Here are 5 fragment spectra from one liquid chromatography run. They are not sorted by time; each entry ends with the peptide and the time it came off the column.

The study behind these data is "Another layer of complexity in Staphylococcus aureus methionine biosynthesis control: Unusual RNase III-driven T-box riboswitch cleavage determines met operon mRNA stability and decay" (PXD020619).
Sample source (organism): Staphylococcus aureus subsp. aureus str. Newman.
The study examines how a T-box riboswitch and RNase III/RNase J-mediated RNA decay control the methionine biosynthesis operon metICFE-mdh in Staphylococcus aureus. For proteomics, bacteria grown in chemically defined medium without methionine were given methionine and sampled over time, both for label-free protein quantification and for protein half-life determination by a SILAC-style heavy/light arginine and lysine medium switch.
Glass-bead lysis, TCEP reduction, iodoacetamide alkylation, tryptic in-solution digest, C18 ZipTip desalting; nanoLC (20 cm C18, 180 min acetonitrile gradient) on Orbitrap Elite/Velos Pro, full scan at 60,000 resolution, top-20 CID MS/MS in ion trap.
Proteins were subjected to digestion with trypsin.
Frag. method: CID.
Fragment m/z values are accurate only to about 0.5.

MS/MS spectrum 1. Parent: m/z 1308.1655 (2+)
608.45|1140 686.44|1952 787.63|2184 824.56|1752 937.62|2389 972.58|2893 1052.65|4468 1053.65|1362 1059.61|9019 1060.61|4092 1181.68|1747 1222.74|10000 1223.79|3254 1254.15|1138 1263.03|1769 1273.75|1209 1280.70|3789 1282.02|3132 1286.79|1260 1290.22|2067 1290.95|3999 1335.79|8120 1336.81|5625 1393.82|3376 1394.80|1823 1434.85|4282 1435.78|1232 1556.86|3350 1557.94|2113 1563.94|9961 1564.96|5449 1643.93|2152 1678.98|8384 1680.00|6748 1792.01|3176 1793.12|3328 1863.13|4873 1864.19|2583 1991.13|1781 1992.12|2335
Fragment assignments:
- y6, 686.44
- y7 +T, 787.63
- y9 +GQ, 972.58
- y10 +S, 1059.61
- y11 +Y, 1222.74
- y12 +L, 1335.79
- y13 +V, 1434.85
- y14 +E, 1563.94
- y15 +D, 1678.98
- y16 +I, 1792.01
- y17 +A, 1863.13
- y18 +Q, 1991.13
- b7, 824.56
- b8 +I, 937.62
- b9 +D, 1052.65
- b10 +E, 1181.68
- b11 +V, 1280.70
- b12 +L, 1393.82
- b13 +Y, 1556.86
- b14 +S, 1643.93
- b5-NH3, 608.45
- b9 M+1, 1053.65
- y10 M+1, 1060.61
- y11 M+1, 1223.79
- y12 M+1, 1336.81
- b12 M+1, 1394.80
- y13 M+1, 1435.78
- b13 M+1, 1557.94
- y14 M+1, 1564.96
- y15 M+1, 1680.00
- y16 M+1, 1793.12
- y17 M+1, 1864.19
- y18 M+1, 1992.12
Likeliest peptide: K(+8)C(cam)QSLQAIDEVLYSGQTGMLSLR(+10) (secure, 99%)
tR = 119.6 min

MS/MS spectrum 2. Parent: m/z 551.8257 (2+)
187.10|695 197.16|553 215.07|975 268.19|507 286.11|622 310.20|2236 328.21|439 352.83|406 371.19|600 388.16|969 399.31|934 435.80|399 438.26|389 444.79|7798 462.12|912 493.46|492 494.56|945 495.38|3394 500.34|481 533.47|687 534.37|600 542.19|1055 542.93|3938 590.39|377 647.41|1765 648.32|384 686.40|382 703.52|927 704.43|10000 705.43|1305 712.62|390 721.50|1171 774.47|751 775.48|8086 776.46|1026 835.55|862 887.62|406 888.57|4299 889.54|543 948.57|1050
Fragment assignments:
- y2 +LK(+8), 268.19
- y5 +QGH, 590.39
- y6 +G, 647.41
- y7 +G, 704.43
- y7²⁺, 352.83
- y8 +A, 775.48
- y9 +I, 888.57
- y9²⁺, 444.79
- y10²⁺ +T, 495.38
- b2 +IT, 215.07
- b3 +I, 328.21
- b4 +A, 399.31
- b9, 835.55
- b10 +L, 948.57
- y7-H2O, 686.40
- b2-H2O, 197.16
- b3-H2O, 310.20
- b5-H2O, 438.26
- a2, 187.10
- y8²⁺ or y3-NH3, 388.16
- p-H2O²⁺, 542.93
- y6 M+1, 648.32
- y7 M+1, 705.43
- y8 M+1, 776.46
- y9 M+1, 889.54
Likeliest peptide: ITIAGGQGHLK(+8) (secure, 99%)
tR = 31.4 min

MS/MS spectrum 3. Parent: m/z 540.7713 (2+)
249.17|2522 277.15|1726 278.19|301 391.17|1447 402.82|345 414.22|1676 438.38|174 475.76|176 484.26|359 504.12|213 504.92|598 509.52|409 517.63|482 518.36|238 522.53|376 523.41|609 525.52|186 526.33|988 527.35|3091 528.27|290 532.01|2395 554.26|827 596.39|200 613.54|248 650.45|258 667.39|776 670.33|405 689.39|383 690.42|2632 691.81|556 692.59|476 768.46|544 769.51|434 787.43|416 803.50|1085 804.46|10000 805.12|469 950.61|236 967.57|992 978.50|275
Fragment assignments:
- y3 +NDR(+10), 414.22
- y4 +I, 527.35
- y5 +Y, 690.42
- y6 +N, 804.46
- y6²⁺, 402.82
- y7 +Y, 967.57
- y7²⁺, 484.26
- b2 +IY, 277.15
- b3 +N, 391.17
- b4 +Y, 554.26
- b5 +I, 667.39
- y6-NH3, 787.43
- b5-NH3, 650.45
- a2, 249.17
- a4, 526.33
- p-H2O²⁺, 532.01
- y4 M+1, 528.27
Likeliest peptide: IYNYINDR(+10) (secure, 99%)
tR = 54.4 min

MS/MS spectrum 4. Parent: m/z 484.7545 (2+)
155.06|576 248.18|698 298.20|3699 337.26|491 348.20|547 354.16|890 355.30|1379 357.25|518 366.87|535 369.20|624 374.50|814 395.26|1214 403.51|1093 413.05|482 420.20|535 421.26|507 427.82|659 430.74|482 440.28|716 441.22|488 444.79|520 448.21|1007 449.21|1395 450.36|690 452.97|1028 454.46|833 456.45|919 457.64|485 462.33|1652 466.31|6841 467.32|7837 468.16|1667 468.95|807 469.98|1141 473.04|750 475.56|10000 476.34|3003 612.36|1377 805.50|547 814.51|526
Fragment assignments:
- y1 +K(+8), 155.06
- y3 +AQ, 354.16
- y5 +EE, 612.36
- y7 +GK(+8), 805.50
- y7²⁺, 403.51
- b3 +YGK(+8), 357.25
- b7, 814.51
- y3-NH3, 337.26
- p-H2O²⁺, 475.56
Likeliest peptide: YGK(+8)EEAQK(+8) (secure, 98%)
tR = 13.6 min

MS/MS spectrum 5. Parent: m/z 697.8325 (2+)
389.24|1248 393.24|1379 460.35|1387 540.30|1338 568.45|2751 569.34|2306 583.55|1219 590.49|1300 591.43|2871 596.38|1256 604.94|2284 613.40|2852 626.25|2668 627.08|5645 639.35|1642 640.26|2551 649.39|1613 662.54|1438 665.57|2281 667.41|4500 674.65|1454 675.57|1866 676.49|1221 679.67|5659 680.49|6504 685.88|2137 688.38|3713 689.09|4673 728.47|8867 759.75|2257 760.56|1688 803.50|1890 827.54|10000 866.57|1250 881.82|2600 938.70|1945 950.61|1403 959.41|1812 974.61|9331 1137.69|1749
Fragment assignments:
- y5, 613.40
- y6 +D, 728.47
- y7 +V, 827.54
- y8 +F, 974.61
- y9 +Y, 1137.69
- y10²⁺ +A, 604.94
- b5, 568.45
- b6 +V, 667.41
- y5-NH3, 596.38
- b6-H2O, 649.39
- a4, 393.24
- a5, 540.30
- p-H2O²⁺, 689.09
Likeliest peptide: GEAYFVDNNSLR(+10) (secure, 99%)
tR = 71.5 min